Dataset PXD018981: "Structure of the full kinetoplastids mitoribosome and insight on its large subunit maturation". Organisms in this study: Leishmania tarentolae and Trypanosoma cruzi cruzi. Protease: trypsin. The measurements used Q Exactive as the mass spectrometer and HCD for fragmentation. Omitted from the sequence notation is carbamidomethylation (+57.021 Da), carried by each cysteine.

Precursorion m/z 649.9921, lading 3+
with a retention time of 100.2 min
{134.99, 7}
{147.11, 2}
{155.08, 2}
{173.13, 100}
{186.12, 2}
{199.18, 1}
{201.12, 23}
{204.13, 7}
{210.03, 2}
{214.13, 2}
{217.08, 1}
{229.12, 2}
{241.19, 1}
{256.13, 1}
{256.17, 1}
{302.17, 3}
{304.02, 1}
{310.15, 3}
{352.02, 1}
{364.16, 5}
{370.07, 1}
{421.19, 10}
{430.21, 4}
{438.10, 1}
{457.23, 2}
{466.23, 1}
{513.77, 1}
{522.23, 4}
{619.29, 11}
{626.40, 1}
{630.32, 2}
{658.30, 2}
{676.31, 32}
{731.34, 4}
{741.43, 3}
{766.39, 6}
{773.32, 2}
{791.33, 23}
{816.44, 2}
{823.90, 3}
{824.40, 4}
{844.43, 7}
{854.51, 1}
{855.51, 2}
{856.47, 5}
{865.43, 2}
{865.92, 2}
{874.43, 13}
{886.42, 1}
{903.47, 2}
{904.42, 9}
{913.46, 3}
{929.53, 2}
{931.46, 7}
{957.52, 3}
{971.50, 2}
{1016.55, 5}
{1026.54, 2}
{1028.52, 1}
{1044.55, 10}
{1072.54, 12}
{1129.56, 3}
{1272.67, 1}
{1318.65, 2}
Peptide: SLTN(+0.98)GRPGFIIDGPTGCGK
Probability: 0.99
Modified residues: deamidation on N4
Theoretical neutral mass: 1946.9520 Da
Explained intensity: 82%
Backbone bonds with an ion: 14 of 18
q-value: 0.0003
From protein: Small ribosomal subunit protein mS29 (LtaPh_1200400, A0A640KGW8)
Explained peaks: y1 at 147.11, y2 at 204.13, y3 at 364.16, y4 at 421.19, y5 at 522.23, y6 at 619.29, y6 2+ at 310.15, y7 at 676.31, y8 at 791.33, y9 at 904.42, y13 at 1318.65, y15 2+ at 766.39, y16 2+ at 823.90, y17 2+ at 874.43, b2 at 201.12, b3 at 302.17, b6 at 630.32, b9 at 931.46, b9 2+ at 466.23, b10 at 1044.55, b12 at 1272.67, y2-H2O at 186.12, y7-H2O at 658.30, y8-H2O at 773.32, y17-H2O 2+ at 865.43, b9-H2O 2+ at 457.23, b10-H2O at 1026.54, b10-H2O 2+ at 513.77, a2 at 173.13, a9 at 903.47, a10 at 1016.55, internal PG at 155.08, internal GR at 214.13, internal TN(+0.98) at 217.08, internal ID at 229.12, internal GPT at 256.13, internal TN(+0.98)GR at 430.21, y16 2+ isotope at 824.40, y17-H2O 2+ isotope at 865.92